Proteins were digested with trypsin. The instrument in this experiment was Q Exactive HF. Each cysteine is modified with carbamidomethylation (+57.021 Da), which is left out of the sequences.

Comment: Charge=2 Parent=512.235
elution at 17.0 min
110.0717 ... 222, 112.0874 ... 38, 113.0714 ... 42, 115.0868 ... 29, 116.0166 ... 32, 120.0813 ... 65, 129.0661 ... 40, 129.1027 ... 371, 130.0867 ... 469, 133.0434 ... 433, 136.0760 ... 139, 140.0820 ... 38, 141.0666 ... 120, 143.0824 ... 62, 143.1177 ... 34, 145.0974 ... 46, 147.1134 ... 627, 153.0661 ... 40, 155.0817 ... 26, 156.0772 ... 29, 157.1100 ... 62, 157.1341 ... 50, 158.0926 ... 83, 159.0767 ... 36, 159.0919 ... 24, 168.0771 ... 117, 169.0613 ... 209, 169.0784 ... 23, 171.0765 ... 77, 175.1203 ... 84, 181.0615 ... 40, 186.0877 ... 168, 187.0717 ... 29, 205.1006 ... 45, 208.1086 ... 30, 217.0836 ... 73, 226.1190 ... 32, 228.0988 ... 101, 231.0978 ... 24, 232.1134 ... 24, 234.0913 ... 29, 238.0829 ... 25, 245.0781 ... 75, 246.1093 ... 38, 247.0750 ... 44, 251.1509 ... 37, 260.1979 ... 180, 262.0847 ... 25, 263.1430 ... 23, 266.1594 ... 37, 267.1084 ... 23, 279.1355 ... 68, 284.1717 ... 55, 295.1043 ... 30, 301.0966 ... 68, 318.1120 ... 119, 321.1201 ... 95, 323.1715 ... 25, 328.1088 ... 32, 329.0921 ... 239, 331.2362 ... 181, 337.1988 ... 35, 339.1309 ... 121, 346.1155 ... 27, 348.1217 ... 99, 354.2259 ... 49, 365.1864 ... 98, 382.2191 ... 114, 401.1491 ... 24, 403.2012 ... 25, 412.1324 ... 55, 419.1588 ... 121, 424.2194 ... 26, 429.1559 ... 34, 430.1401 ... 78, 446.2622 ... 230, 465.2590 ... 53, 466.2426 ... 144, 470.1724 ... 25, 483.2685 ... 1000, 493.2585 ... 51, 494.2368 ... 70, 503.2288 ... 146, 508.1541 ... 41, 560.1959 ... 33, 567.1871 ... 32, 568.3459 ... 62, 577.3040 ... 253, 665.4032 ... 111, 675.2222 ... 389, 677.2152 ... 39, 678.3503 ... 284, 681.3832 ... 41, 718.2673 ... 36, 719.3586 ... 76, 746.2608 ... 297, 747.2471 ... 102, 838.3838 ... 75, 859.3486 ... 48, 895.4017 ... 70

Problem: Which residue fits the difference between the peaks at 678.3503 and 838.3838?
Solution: The spacing comes out at 160.0335. That corresponds to cysteine (C) with carbamidomethylation, residue mass 160.0306.

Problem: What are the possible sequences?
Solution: QGCTMDAIK 0.99

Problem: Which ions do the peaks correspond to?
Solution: y1-H2O = 129.1027; y1-NH3 = 130.0867; immonium C(cam) = 133.0434; y1 = 147.1134; a2 = 158.0926; internal-DA-CO = 159.0767; b2-H2O = 168.0771; b2-NH3 = 169.0613; b2-H2O iso1 = 169.0784; b2 = 186.0877; internal-DA = 187.0717; internal-CT-CO = 234.0913; internal-MD = 247.0750; y2 = 260.1979; internal-CT = 262.0847; internal-MDA = 318.1120; b3-H2O = 328.1088; b3-NH3 = 329.0921; y3 = 331.2362; b3 = 346.1155; internal-TMD = 348.1217; internal-TMDA = 419.1588; b4-H2O = 429.1559; b4-NH3 = 430.1401; y4 = 446.2622; precursor-H2O^2+ = 503.2288; internal-CTMD = 508.1541; b5-H2O = 560.1959; y5 = 577.3040; b6-H2O = 675.2222; y6 = 678.3503; b7-H2O = 746.2608; b7-NH3 = 747.2471; y7 = 838.3838; b8-H2O = 859.3486; y8 = 895.4017

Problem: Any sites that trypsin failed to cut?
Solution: Zero missed sites.